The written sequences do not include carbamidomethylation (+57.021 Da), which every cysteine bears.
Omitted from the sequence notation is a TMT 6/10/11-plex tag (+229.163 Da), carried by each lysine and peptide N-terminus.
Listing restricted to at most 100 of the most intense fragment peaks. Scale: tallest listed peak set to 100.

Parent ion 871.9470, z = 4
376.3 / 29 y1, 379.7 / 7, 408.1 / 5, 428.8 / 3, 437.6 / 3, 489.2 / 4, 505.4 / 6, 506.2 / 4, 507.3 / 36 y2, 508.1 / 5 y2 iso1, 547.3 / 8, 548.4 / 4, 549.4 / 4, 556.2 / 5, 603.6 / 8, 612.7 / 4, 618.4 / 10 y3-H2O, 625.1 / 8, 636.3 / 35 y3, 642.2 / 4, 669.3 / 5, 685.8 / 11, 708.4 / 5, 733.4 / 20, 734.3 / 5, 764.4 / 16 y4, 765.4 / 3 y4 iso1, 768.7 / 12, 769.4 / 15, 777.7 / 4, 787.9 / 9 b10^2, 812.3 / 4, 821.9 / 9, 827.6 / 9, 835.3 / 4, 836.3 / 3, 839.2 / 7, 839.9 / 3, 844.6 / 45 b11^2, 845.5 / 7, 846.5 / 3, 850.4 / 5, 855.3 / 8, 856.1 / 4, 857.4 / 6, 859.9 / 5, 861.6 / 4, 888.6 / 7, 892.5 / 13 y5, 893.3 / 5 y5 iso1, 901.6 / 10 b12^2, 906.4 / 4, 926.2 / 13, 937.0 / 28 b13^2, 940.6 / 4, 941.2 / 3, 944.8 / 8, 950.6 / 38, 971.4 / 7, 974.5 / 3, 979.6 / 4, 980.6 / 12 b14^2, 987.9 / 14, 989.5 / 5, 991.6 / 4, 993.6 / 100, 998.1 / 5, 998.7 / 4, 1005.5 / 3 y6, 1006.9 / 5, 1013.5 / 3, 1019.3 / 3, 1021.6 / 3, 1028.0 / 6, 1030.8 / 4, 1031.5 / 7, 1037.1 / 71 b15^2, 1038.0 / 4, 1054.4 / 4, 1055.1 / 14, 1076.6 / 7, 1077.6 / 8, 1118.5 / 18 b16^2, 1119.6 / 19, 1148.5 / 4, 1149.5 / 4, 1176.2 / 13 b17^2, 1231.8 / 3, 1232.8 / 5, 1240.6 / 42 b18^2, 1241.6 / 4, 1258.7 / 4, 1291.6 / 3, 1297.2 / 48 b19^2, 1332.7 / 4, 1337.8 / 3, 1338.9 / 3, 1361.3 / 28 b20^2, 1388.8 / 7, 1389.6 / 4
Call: NGKPENNTM[+15.9949]NINASIYDEIQQEMK
Confidence in the match: secure, 99%
Molecular formula: C139[13C]12H245N36[15N]3O50S2
Monoisotopic mass: 3483.7583 Da
Mass error: +0.2 ppm
Intensity explained: 45%
Backbone bonds with an ion: 14 of 23
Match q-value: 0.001
Organism: Homo sapiens
Observed mass: 3483.759 Da
Stretches of unproven order: N1-N10

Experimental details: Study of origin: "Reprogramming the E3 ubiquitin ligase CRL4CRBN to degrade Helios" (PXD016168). Source organism: Homo sapiens. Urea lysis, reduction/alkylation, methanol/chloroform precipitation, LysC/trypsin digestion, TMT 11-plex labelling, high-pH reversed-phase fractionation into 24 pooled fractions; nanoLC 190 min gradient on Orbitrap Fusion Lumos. Enzyme: trypsin. Mass spectrometer Orbitrap Fusion Lumos, fragmentation CID. Low-resolution MS/MS; allow 0.5 m/z on fragment masses.